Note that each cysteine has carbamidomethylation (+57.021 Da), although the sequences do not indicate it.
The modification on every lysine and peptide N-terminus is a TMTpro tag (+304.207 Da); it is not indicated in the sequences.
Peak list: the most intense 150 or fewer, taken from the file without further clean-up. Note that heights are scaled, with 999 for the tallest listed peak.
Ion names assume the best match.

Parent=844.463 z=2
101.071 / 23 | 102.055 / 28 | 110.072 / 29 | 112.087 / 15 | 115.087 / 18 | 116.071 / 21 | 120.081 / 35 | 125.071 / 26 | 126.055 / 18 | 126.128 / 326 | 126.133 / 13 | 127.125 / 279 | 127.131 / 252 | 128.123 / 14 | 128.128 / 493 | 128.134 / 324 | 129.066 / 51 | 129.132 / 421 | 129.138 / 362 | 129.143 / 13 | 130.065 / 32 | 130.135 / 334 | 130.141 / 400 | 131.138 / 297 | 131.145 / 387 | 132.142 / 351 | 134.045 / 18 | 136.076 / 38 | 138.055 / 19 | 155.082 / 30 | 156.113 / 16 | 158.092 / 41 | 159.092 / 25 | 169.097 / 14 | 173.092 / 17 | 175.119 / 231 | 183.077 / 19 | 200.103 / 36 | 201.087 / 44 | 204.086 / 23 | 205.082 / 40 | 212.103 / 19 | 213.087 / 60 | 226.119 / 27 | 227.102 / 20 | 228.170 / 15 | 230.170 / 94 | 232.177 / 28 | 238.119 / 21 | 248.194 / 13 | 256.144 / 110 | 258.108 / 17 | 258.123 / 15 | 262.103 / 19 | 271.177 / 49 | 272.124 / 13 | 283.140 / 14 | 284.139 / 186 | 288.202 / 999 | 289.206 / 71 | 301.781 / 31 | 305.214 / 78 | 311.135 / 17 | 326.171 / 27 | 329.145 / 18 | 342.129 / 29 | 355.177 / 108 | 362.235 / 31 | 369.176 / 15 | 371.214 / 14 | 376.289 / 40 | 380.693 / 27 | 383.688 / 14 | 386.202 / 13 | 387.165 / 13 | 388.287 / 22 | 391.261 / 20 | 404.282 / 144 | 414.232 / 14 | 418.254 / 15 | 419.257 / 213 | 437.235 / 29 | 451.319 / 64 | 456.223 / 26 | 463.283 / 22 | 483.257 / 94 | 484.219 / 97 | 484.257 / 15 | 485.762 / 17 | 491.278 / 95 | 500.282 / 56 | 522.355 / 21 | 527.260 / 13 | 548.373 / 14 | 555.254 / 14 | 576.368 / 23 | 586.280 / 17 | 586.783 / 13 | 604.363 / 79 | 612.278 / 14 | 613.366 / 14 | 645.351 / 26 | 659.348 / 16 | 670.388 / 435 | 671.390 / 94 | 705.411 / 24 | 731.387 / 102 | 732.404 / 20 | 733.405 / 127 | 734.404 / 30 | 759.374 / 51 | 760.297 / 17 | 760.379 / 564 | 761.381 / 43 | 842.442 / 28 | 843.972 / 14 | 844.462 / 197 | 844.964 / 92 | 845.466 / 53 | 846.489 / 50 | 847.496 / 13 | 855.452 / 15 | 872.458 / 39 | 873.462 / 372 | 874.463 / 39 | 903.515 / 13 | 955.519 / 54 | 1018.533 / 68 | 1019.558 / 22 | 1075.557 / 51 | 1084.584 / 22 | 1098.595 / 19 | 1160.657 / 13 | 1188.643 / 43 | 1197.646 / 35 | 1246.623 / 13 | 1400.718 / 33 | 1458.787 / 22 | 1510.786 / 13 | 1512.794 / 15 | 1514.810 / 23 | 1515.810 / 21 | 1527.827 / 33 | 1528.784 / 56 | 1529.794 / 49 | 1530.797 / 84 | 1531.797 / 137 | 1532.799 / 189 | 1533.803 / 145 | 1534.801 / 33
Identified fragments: 175.119: y1+ +R | 288.202: y2+ +I | 500.282: y4+ +PD | 613.366: y5+ +L | 670.388: y6+ +G | 842.442: y8+ +GD | 955.519: y9+ +I | 1197.646: y11+ +IE | 362.235: b1+ +G | 491.278: b2+ +E | 604.363: b3+ +I | 733.405: b4+ +E | 846.489: b5+ +I | 903.515: b6+ +G | 1018.533: b7+ +D | 1075.557: b8+ +G | 1188.643: b9+ +L | 1400.718: b11+ +PD | 158.092: y1-NH3+ | 271.177: y2-NH3+ | 386.202: y3-NH3+ | 483.257: y4-NH3+ | 463.283: a2+ | 576.368: a3+ | 705.411: a4+ | 844.462: p++ | 326.171: internal LPD | 102.055: immonium E | 112.087: immonium R-NH3 | 305.214: intact tag | 126.128: tag reporter | 126.133: tag reporter | 127.125: tag reporter | 127.131: tag reporter | 128.123: tag reporter | 128.128: tag reporter | 128.134: tag reporter | 129.132: tag reporter | 129.138: tag reporter | 129.143: tag reporter | 130.135: tag reporter | 130.141: tag reporter | 131.138: tag reporter | 131.145: tag reporter | 132.142: tag reporter | 289.206: y2+ iso1 | 484.257: y4-NH3+ iso1 | 671.390: y6+ iso1 | 734.404: b4+ iso1 | 844.964: p++ iso1 | 845.466: p++ iso2 | 847.496: b5+ iso1
Ranked matches:
1. GEIEIGDGLPDIR | high
Mods: only the fixed ones | Calculated mass: 1686.9113 Da | Share of listed intensity explained: 63% | Precursor neutral mass: 1686.911 Da | Residues whose order the peaks leave open: P10-D11

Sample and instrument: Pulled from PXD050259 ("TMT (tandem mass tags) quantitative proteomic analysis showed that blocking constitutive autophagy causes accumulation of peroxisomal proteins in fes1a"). This one is from Arabidopsis thaliana. Recorded for this sample: material: seedlings; medium: MS solid medium. The enzyme used for digestion was trypsin. The instrument in this experiment was Q Exactive HF; ions were fragmented by HCD.